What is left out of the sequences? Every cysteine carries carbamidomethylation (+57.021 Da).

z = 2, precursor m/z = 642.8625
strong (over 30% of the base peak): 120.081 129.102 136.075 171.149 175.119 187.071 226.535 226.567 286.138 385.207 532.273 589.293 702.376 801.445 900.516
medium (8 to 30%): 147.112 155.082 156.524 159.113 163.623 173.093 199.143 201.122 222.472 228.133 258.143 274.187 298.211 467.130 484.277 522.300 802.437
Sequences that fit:
  GEVVVVIGPSGSGK	0.99
Mass error: +1.5 ppm | Explained intensity: 58% | Backbone bonds with an ion: 8 of 13 | Neutral mass: 1283.710 Da | Order not shown by the fragments: G1-E2, P9-G13
Assignments: y(1)-H2O at 129.102, y(1) at 147.112, int(GP) at 155.082, int(VV-CO) at 171.149, b(2) at 187.071, int(VV) at 199.143, a(3) at 258.143, b(3) at 286.138, int(VVV) at 298.211, b(4) at 385.207, b(5) at 484.277, y(6) at 532.273, y(7) at 589.293, y(8) at 702.376, y(9) at 801.445, y(10) at 900.516

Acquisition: Conditions of this sample: material: tomb wall material. Protease used: trypsin. These are HCD spectra acquired on Orbitrap Exploris 480.